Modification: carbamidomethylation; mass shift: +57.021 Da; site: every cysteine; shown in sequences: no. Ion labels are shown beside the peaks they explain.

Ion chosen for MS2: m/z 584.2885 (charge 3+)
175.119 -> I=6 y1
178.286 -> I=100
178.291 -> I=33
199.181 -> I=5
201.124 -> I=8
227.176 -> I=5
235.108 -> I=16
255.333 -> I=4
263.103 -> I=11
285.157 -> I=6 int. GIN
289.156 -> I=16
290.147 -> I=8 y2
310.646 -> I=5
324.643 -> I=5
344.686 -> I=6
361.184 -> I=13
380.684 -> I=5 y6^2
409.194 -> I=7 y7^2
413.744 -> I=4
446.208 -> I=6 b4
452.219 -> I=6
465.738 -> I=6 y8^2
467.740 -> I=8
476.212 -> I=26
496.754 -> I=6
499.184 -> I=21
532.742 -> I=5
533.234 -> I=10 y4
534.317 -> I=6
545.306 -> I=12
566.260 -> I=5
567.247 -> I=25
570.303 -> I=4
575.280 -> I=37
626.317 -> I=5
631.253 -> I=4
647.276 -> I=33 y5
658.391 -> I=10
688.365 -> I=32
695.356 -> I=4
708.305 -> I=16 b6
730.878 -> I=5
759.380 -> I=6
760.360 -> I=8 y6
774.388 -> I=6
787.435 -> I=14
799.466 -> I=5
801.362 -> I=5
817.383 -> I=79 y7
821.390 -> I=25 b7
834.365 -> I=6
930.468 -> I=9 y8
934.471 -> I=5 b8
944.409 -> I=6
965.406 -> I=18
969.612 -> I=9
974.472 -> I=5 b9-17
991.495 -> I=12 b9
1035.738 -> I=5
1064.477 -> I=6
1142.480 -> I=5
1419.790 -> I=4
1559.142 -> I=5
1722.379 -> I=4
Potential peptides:
- AM(ox)NLFDIIGINQDDR: 99%
Molecular formula: C74H119N21O26S
Theoretical neutral mass: 1749.8356 Da
Matched intensity: 31%
Species: Escherichia coli
Observed mass: 1749.844 Da
Termini: one end was not made by the enzyme
Residues whose order the peaks leave open: A1-L4, F5-D6, Q12-D13

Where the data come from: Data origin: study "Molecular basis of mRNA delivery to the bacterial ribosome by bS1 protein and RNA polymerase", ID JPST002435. The sample was taken from Escherichia coli. Peptides were produced with trypsin as the protease. Mass spectrometer: Orbitrap Fusion Lumos. Fragmentation method: HCD.